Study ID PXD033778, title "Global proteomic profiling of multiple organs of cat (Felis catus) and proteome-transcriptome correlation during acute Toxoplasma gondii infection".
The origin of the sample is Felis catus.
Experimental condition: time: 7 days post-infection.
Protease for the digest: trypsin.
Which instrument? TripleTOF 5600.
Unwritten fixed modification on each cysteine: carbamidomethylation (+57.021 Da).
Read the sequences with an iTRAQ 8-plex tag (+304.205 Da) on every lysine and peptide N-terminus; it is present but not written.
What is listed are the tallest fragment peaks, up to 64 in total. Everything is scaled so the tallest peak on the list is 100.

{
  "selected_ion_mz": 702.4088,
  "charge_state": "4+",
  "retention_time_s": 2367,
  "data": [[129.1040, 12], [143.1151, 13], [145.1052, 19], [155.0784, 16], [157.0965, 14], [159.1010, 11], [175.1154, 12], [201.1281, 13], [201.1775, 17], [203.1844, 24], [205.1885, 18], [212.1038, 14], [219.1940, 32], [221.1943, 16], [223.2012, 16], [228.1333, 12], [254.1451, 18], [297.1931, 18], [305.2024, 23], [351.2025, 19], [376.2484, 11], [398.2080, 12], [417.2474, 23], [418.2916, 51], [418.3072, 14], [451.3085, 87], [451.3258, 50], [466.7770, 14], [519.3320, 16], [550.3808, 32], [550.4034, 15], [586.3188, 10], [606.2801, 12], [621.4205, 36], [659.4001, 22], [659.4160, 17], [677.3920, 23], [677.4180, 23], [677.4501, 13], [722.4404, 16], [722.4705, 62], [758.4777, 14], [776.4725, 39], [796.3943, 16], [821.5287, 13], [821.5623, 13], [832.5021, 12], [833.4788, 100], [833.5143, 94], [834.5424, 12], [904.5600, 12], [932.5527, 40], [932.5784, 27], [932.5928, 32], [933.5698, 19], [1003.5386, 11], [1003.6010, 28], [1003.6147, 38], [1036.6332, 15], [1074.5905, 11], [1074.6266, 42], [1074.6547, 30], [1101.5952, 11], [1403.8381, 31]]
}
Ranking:
1) LTGTVGVAAVTAGPGLTNTVTAVK (confidence 90%)
Modifications: only the fixed ones
Share of listed intensity explained: 41%
Protein match: 2-hydroxyacyl-CoA lyase 2 (ILVBL, A0ABI7ZVR3)
Location: 128-151
Species: Felis catus
Precursor neutral mass: 2805.606 Da
Order taken from the database: T2-T4, V10-T17, N18-T19
Annotation: 833.5143 is b6 | 722.4705 is y4 | 418.2916 is b1 | 451.3258 is y1 | 776.4725 is b5 | 1003.6147 is b8 | 621.4205 is y3 | 550.3808 is y2 | 1403.8381 is p++ | 1074.6547 is b9 | 932.5784 is b7 | 677.4180 is b4 | 659.4001 is b4-H2O | 722.4404 is y12-H2O++ | 1036.6332 is y7 | 212.1038 is int. GPG | 758.4777 is b5-H2O | 821.5287 is y5 | 904.5600 is y6-H2O | 228.1333 is int. GVA